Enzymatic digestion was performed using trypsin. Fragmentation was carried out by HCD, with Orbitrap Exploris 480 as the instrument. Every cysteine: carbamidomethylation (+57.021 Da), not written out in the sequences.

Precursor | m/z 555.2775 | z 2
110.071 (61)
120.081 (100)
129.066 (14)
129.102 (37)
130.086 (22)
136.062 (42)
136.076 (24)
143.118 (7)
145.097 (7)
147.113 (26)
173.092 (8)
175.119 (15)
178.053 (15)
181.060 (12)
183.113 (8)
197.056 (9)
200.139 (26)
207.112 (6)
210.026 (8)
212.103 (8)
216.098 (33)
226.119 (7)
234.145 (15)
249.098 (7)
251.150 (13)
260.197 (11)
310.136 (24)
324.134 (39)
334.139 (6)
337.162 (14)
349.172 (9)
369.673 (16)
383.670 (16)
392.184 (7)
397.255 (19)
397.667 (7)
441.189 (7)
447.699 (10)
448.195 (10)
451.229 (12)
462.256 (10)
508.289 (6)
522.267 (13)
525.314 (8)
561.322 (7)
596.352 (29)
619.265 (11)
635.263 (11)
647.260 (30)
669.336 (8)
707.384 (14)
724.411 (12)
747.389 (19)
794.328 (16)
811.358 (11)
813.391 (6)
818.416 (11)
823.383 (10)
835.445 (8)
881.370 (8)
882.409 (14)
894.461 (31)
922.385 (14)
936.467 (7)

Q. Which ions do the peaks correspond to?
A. 147.113 = y1, 234.145 = y2, 349.172 = y3, 462.256 = y4, 561.322 = y5, 747.389 = y7, 894.461 = y8, 216.098 = b2, 129.102 = y1-H2O, 130.086 = y1-NH3, 334.139 = int FGE, 120.081 = immonium F

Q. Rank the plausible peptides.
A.
* SQFGEVIDSK (99%)

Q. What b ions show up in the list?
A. b2.